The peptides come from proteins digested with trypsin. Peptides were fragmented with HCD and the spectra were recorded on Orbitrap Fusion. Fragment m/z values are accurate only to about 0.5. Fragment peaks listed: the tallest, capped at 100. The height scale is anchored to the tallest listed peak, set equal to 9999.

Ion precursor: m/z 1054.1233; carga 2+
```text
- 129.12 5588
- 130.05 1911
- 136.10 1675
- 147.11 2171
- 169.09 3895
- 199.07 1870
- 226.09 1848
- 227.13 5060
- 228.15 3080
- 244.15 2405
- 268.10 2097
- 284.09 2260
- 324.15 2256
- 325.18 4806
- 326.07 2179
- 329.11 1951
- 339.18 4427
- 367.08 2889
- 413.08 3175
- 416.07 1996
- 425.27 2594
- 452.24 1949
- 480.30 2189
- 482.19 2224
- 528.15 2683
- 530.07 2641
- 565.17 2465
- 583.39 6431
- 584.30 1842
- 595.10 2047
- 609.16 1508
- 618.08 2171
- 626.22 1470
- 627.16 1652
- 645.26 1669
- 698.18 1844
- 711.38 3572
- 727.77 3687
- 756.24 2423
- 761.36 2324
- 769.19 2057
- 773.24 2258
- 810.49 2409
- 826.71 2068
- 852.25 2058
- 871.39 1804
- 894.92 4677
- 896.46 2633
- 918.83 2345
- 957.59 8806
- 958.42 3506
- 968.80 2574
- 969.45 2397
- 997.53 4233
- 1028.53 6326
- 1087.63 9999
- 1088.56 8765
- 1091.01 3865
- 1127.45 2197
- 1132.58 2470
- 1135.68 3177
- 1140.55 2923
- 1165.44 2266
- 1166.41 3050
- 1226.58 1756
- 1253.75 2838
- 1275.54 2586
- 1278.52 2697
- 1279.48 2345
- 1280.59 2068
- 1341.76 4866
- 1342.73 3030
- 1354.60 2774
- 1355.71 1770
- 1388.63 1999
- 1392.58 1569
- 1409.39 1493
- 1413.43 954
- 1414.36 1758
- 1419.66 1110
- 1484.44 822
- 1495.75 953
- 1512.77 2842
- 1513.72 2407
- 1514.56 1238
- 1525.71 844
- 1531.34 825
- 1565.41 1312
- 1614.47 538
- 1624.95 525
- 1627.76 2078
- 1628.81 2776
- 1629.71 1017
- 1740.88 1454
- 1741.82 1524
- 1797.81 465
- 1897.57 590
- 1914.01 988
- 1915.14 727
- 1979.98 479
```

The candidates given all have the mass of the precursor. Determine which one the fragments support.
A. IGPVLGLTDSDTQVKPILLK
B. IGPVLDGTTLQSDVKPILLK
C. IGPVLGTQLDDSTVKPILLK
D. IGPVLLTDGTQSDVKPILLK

B
Count the b and y ions that match: 12 for A, 18 for B, 13 for C and 15 for D.

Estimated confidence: high, 99%
Marked peaks:
y1 147.11
y5 583.39
y6 711.38
y7 810.49
y10 1140.55
y11 1253.75
y12 1354.60
y14 1512.77
y15 1627.76
y16 1740.88
y19++ 997.53
b3 268.10
b4 367.08
b5 480.30
b6 595.10
y14-NH3 1495.75
b12-NH3 1165.44
a4 339.18
a5 452.24
y5 iso1 584.30
y12 iso1 1355.71
y14 iso1 1513.72
y16 iso1 1741.82